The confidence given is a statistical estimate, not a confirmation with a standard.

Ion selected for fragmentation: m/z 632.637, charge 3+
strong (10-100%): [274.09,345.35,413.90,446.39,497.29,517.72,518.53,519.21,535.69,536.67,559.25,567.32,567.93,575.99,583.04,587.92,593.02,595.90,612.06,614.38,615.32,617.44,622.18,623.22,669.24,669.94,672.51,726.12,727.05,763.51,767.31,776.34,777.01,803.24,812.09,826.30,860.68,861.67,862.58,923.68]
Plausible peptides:
* HDM[+15.9949]GGAAAVFC[+57.0215]GFLTAVR: 0.99
Mods: oxidation on M3 and carbamidomethylation on C11; Formula: C82H126N24O24S2; Monoisotopic mass: 1894.8818 Da; Matched intensity: 53%; Bond coverage: 9 of 17; Protein's organism: Trypanosoma brucei; Neutral mass: 1894.889 Da; Order taken from the database: H1-V9
Matched peaks:
m/z 274.09: y_2+
m/z 345.35: y_3+
m/z 413.90: b_9++
m/z 446.39: y_4+
m/z 535.69: y_9++
m/z 559.25: y_5+
m/z 567.32: b_11++
m/z 595.90: b_12++
m/z 669.24: b_13++
m/z 726.12: b_14++
m/z 763.51: y_7+
m/z 776.34: b_15++
m/z 812.09: b_16++
m/z 826.30: b_9+
m/z 861.67: b_17++
m/z 923.68: y_8+

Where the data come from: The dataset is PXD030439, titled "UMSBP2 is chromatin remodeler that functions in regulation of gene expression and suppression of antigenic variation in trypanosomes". The sample derives from Trypanosoma brucei. The peptides come from proteins digested with trypsin. Instrument: LTQ Orbitrap (fragmentation by CID). The fragment scans are low resolution (about ±0.5 m/z).